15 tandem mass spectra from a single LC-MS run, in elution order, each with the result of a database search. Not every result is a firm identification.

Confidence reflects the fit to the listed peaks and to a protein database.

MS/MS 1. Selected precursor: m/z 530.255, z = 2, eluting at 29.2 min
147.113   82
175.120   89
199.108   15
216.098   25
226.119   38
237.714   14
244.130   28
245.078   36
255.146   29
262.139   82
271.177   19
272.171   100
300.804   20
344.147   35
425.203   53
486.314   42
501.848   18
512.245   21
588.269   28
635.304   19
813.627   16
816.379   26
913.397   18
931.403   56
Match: KDEVYYDK (secure)
Modified residues: none; Formula: C48H70N10O17; Calculated mass: 1058.4920 Da; Matched intensity: 55%; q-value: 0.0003
Peak assignments:
  147.11 y1
  226.12 b2-H2O
  244.13 b2
  245.08 int DE
  262.14 y2
  344.15 int DEV
  425.20 y3
  588.27 y4
  635.30 b5
  816.38 y6
  913.40 b7
  931.40 y7

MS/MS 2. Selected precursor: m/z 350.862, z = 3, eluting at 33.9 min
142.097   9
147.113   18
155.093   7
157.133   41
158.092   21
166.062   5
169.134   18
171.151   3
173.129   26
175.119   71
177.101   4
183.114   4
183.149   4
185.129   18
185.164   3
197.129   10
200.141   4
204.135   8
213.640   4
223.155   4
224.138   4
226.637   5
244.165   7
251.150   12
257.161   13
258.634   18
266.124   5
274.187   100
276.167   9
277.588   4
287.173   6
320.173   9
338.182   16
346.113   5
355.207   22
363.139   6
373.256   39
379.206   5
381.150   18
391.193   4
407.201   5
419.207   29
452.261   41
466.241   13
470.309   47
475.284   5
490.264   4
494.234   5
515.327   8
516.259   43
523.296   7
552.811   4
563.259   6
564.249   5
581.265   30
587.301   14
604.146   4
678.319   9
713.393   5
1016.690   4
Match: SLHQDPVVR (secure)
Modified residues: none; Formula: C45H75N15O14; Calculated mass: 1049.5618 Da; Matched intensity: 55%; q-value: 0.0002; Organism: Rattus norvegicus
Peak assignments:
  158.09 y1-NH3
  169.13 int PV-CO
  173.13 a2
  175.12 y1
  183.11 b2-H2O
  197.13 int PV
  223.16 int LH-CO
  251.15 int LH
  257.16 y2-NH3
  266.12 int HQ
  274.19 y2
  320.17 b3-H2O
  338.18 b3
  373.26 y3
  379.21 int LHQ
  381.15 int HQD
  466.24 b4
  470.31 y4
  494.23 int LHQD
  563.26 b5-H2O
  581.27 b5
  678.32 b6
  713.39 y6

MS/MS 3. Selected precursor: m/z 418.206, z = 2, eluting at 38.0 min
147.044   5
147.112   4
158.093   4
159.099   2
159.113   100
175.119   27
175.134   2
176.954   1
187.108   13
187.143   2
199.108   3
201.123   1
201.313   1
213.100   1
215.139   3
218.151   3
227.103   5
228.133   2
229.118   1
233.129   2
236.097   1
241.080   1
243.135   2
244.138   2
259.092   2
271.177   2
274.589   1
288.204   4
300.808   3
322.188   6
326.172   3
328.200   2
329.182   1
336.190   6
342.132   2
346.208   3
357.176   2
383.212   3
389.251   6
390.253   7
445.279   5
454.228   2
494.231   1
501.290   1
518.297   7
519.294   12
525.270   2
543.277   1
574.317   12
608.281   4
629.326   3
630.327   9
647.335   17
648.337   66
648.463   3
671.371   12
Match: AGVNGDFR (probable)
Modified residues: none; Formula: C35H54N12O12; Calculated mass: 834.3984 Da; Matched intensity: 11%; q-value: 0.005
Peak assignments:
  158.09 y1-NH3
  175.12 y1
  228.13 b3
  322.19 y2
  494.23 y4
  608.28 y5

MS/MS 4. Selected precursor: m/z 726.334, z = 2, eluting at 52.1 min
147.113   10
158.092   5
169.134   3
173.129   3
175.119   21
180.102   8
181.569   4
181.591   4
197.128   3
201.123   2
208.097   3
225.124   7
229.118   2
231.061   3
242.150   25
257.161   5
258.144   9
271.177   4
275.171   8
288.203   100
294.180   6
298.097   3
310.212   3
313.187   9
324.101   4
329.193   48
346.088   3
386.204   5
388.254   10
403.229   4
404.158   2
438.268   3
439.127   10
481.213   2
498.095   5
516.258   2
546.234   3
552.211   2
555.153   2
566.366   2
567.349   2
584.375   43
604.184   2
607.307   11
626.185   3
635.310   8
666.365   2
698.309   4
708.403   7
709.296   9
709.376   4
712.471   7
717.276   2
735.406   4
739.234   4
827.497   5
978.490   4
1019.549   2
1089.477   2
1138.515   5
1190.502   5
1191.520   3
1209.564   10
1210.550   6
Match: DDDSGNIKPSEFK (probable)
Modified residues: none; Formula: C61H94N16O25; Calculated mass: 1450.6576 Da; Matched intensity: 8%; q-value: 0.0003; Organism: Rattus norvegicus
Peak assignments:
  147.11 y1
  231.06 b2
  294.18 y2
  346.09 b3
  604.18 b6
  607.31 y5
  717.28 b7
  735.41 y6
  1019.55 y9

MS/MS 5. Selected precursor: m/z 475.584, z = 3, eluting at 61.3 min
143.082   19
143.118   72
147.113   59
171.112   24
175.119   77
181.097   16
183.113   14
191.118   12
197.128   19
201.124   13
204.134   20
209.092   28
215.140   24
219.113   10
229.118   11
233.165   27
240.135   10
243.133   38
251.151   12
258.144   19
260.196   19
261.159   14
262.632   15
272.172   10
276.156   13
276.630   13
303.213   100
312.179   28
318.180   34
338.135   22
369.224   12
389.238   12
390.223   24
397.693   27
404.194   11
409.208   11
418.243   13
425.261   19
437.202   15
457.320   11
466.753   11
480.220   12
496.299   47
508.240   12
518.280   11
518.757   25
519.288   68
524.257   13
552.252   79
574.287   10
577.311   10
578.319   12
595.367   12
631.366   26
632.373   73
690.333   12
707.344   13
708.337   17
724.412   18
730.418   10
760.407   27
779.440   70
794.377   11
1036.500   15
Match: EREHLEIELEK (probable)
Modified residues: none; Formula: C61H101N17O22; Calculated mass: 1423.7307 Da; Matched intensity: 22%; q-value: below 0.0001; Organism: Rattus norvegicus
Peak assignments:
  147.11 y1
  258.14 y2-H2O
  276.16 y2
  276.63 b4 2+
  389.24 y3
  397.69 b6 2+
  518.28 y4
  518.76 b8 2+
  524.26 a4
  552.25 b4
  631.37 y5
  760.41 y6
  794.38 b6
  1036.50 b8

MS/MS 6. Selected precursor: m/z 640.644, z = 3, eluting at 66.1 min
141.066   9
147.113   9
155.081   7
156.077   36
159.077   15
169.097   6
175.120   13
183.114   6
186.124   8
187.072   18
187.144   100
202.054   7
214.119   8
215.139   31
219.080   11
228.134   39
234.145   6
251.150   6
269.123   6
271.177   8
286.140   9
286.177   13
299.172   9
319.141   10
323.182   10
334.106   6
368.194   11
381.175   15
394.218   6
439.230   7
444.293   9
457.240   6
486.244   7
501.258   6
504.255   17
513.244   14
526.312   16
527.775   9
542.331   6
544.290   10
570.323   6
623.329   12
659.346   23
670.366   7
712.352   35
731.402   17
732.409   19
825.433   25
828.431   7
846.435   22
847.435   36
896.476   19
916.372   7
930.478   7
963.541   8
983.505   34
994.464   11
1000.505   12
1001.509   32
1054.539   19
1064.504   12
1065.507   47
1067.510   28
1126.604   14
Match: GEVLIHQVQYQEM(ox)DSK (probable)
Modified residues: oxidation on M13; Formula: C82H130N22O29S; Calculated mass: 1918.9095 Da; Matched intensity: 6%; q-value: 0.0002; Organism: Rattus norvegicus
Peak assignments:
  147.11 y1
  159.08 a2
  187.07 b2
  234.15 y2
  286.14 b3
  916.37 y7

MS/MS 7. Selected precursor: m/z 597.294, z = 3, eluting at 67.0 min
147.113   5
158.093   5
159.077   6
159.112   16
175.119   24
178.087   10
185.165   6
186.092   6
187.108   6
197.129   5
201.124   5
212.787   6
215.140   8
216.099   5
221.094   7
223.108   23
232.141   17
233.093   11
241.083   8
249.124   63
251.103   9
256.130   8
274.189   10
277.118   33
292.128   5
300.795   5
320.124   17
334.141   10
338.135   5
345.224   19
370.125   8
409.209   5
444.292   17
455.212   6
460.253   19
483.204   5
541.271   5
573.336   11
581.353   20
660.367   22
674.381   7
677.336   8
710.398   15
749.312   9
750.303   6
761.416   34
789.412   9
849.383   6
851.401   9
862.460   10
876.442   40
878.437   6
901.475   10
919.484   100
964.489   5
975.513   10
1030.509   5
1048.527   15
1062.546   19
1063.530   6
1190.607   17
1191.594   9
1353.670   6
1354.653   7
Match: YSSVYGASVSDEELKR (secure)
Modified residues: none; Formula: C77H120N20O29; Calculated mass: 1788.8530 Da; Matched intensity: 26%; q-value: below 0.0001
Peak assignments:
  158.09 y1-NH3
  175.12 y1
  216.10 int GAS
  223.11 a2
  233.09 b2-H2O
  251.10 b2
  292.13 int YGA
  320.12 b3-H2O
  338.14 b3
  674.38 y5
  677.34 y12 2+
  789.41 y6
  876.44 y7
  975.51 y8
  1062.55 y9
  1190.61 y11
  1353.67 y12

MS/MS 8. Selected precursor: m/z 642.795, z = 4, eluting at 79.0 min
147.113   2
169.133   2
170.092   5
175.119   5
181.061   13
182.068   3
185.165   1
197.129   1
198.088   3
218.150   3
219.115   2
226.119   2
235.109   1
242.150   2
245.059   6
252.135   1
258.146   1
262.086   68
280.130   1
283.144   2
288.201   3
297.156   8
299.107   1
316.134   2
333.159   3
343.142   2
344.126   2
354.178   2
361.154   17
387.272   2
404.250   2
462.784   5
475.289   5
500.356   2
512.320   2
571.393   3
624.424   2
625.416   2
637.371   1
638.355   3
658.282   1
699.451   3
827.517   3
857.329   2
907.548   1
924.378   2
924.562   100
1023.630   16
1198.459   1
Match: EEFAHTC(cam)PEDKEIENTYASVAK (uncertain)
Peak assignments:
  147.11 y1
  218.15 y2
  404.25 y4
  475.29 y5
  638.36 y6
  857.33 b7-H2O

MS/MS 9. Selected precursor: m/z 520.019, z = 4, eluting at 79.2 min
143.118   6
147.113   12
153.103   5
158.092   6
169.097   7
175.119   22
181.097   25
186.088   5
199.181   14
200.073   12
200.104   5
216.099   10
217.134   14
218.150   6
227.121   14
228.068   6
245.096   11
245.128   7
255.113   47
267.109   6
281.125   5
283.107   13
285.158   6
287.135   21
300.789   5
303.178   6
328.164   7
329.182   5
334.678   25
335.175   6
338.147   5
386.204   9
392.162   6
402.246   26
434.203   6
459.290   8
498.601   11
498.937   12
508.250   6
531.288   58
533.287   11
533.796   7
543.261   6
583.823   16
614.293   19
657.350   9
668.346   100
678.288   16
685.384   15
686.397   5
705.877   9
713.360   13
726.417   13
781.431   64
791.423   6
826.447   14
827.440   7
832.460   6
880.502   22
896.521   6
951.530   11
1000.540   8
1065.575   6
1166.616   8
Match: LIDHM(ox)VQSHPAFPELQAK (probable)
Modified residues: oxidation on M5; Formula: C93H145N25O27S; Calculated mass: 2076.0462 Da; Matched intensity: 25%; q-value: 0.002; Organism: Rattus norvegicus
Peak assignments:
  147.11 y1
  199.18 a2
  218.15 y2
  329.18 y3-NH3
  334.68 y6-NH3 2+
  459.29 y4
  614.29 b11-H2O 2+
  668.35 y12-NH3 2+
  685.38 y6
  832.46 y7
  1000.54 y9
Further peaks fit a co-eluting peptide: M(ox)PFTNAVIHEVQR [z=3] - y1 175.12, b2 245.10, y2 303.18, b3 392.16, y3 402.25, y4 531.29, b6 678.29, y6 781.43, y7 880.50, y8 951.53, y9 1065.58

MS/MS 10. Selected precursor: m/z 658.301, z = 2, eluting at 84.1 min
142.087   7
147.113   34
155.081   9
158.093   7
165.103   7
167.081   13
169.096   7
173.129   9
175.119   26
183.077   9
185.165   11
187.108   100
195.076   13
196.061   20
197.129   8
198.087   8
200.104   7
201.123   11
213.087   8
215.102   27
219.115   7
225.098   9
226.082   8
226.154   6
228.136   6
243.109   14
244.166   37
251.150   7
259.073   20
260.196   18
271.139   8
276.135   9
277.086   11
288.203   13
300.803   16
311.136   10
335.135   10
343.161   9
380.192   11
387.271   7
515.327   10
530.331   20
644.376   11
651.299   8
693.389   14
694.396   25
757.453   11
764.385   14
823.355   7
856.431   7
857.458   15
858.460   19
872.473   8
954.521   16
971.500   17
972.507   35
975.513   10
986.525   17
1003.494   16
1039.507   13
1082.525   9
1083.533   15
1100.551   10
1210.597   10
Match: EM(ox)FQIM(ox)DEIK (probable)
Modified residues: oxidation on M2 and oxidation on M6; Formula: C56H90N12O20S2; Calculated mass: 1314.5836 Da; Matched intensity: 15%; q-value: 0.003; Organism: Rattus norvegicus
Peak assignments:
  147.11 y1
  213.09 b2-CH4SO
  259.07 b2-H2O
  260.20 y2
  277.09 b2
  651.30 y5
  764.39 y6
  975.51 y8-CH4SO
  1039.51 y8

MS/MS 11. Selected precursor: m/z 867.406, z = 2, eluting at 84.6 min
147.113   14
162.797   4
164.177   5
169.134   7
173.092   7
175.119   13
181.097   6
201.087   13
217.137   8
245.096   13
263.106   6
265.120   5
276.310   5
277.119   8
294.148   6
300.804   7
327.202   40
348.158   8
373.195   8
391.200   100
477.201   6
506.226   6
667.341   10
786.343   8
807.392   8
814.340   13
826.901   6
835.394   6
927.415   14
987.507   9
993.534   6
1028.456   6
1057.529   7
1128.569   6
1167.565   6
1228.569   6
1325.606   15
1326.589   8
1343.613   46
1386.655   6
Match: EAFEEAHLTSLDPM(ox)K (secure)
Modified residues: oxidation on M14; Formula: C75H116N18O27S; Calculated mass: 1732.7978 Da; Matched intensity: 75%; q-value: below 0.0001; Organism: Rattus norvegicus
Peak assignments:
  147.11 y1
  173.09 a2
  201.09 b2
  245.10 int PM(ox)
  277.12 y2-NH3
  294.15 y2
  327.20 y3-CH4SO
  348.16 b3
  391.20 y3
  477.20 b4
  506.23 y4
  786.34 a7
  807.39 y7
  814.34 b7
  927.42 b8
  993.53 y9-CH4SO
  1028.46 b9
  1057.53 y9
  1128.57 y10
  1228.57 b11
  1325.61 b12-H2O
  1343.61 b12
  1386.66 y12

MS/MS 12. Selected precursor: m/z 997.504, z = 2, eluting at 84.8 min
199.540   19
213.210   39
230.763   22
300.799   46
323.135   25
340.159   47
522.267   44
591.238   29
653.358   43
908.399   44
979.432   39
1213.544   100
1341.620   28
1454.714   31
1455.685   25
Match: NPQSILKPHAPTYNDEGL (probable)
Modified residues: none; Formula: C88H136N24O29; Calculated mass: 1992.9905 Da; Matched intensity: 74%; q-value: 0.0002
Peak assignments:
  323.14 b3-NH3
  340.16 b3
  522.27 b5-H2O
  591.24 int PTYND
  653.36 b6
  908.40 y8
  979.43 y9
  1213.54 y11
  1341.62 y12
  1454.71 y13

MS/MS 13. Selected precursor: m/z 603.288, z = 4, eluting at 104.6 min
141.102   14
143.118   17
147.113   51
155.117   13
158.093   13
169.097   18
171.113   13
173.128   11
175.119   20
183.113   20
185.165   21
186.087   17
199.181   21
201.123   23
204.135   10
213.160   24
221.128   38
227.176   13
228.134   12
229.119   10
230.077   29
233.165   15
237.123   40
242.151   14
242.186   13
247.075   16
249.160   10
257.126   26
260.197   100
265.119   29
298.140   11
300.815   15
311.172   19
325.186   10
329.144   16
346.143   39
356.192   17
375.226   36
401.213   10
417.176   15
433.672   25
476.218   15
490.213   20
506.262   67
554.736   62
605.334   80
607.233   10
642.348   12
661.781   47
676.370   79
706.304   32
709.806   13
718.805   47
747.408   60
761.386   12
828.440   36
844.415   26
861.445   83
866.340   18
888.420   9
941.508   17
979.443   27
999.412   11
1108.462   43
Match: AGGM(ox)HHVC(cam)IEVDNINAAVMDLK (secure)
Modified residues: oxidation on M4 and carbamidomethylation on C8; Formula: C100H164N30O33S3; Calculated mass: 2409.1239 Da; Matched intensity: 69%; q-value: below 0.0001; Organism: Rattus norvegicus
Peak assignments:
  143.12 int AV-CO
  147.11 y1
  158.09 a3
  171.11 int AV
  186.09 b3
  201.12 int EV-CO
  228.13 int NI
  229.12 int EV
  230.08 int DN
  242.15 int AAV
  242.19 y2-H2O
  247.08 int MD
  257.13 int NAA
  260.20 y2
  329.14 int VDN
  346.14 int VMD
  356.19 int NAAV
  375.23 y3
  433.67 b8 2+
  490.21 b9 2+
  506.26 y4
  554.74 b10 2+
  605.33 y5
  607.23 b6
  661.78 b12 2+
  676.37 y6
  706.30 b7
  709.81 b13-H2O 2+
  718.81 b13 2+
  747.41 y7
  844.42 y8-NH3
  861.45 y8
  866.34 b8
  1108.46 b10

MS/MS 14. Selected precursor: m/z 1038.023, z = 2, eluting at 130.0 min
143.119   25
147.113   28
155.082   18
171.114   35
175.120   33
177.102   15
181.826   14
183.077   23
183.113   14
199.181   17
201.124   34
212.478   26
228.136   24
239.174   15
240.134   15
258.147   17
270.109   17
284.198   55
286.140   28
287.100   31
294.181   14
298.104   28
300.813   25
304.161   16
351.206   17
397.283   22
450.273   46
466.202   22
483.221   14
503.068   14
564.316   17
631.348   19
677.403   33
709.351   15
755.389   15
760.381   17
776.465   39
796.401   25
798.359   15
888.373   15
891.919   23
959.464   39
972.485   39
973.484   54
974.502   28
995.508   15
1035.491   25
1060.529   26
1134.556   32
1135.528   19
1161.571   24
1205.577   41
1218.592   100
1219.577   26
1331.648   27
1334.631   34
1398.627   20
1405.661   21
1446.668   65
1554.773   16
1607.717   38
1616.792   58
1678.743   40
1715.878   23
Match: AVLLASDAEAC(cam)TLEEVVER (secure)
Modified residues: carbamidomethylation on C11; Formula: C87H147N23O33S; Calculated mass: 2074.0252 Da; Matched intensity: 26%; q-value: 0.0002; Organism: Rattus norvegicus
Peak assignments:
  143.12 a2
  171.11 b2
  175.12 y1
  284.20 b3
  304.16 y2
  397.28 b4
  631.35 y5
  760.38 y6
  974.50 y8
  1134.56 y9
  1205.58 y10
  1334.63 y11
  1405.66 y12
  1607.72 y14
  1678.74 y15

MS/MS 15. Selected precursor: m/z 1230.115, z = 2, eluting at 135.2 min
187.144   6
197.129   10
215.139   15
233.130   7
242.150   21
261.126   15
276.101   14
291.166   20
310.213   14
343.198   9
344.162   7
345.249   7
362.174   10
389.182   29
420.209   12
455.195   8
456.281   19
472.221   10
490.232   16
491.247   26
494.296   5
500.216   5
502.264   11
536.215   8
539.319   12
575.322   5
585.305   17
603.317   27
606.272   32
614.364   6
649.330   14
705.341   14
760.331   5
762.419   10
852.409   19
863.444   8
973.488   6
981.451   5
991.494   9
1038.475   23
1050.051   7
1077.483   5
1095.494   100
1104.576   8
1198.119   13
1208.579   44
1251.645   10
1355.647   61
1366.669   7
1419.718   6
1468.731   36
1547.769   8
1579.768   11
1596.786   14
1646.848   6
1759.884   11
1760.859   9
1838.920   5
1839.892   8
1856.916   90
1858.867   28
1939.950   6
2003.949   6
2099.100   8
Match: LTLQM(ox)PYQLFIGGEFVDAEGSK (secure)
Modified residues: oxidation on M5; Formula: C112H171N25O35S; Calculated mass: 2458.2090 Da; Matched intensity: 81%; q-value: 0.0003; Organism: Rattus norvegicus
Peak assignments:
  187.14 a2
  197.13 b2-H2O
  215.14 b2
  242.15 int LQ
  276.10 int QM(ox)
  291.17 y3
  310.21 b3-H2O
  343.20 int TLQ
  362.17 int FVD
  389.18 int PYQ
  420.21 y4
  456.28 b4
  490.23 int TLQM(ox)
  491.25 y5
  502.26 int PYQL
  536.22 int QM(ox)PY
  539.32 b5-CH4SO
  575.32 a5
  585.31 b5-H2O
  603.32 b5
  606.27 y6
  705.34 y7
  762.42 int PYQLFI
  852.41 y8
  973.49 b8-H2O
  981.45 y9
  991.49 b8
  1038.48 y10
  1077.48 y11-H2O
  1095.49 y11
  1104.58 b9
  1198.12 precursor-CH4SO 2+
  1208.58 y12
  1251.65 b10
  1355.65 y13
  1468.73 y14
  1579.77 y15-NH3
  1596.79 y15
  1839.89 y17-NH3
  1856.92 y17
  1939.95 y18-CH4SO
  2003.95 y18

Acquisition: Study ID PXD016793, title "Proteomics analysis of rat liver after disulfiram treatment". The sample comes from Rattus norvegicus. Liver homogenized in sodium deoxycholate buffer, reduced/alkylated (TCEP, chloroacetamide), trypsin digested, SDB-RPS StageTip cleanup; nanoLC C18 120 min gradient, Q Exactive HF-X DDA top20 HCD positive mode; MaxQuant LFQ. Sample conditions: strain: Sprague-Dawley; material: liver; treatment: none (standard diet alone); dose: 0 mg/kg body weight; medium: standard diet; time: 12 weeks. The protein sample was treated with trypsin for digestion. Acquired with HCD fragmentation.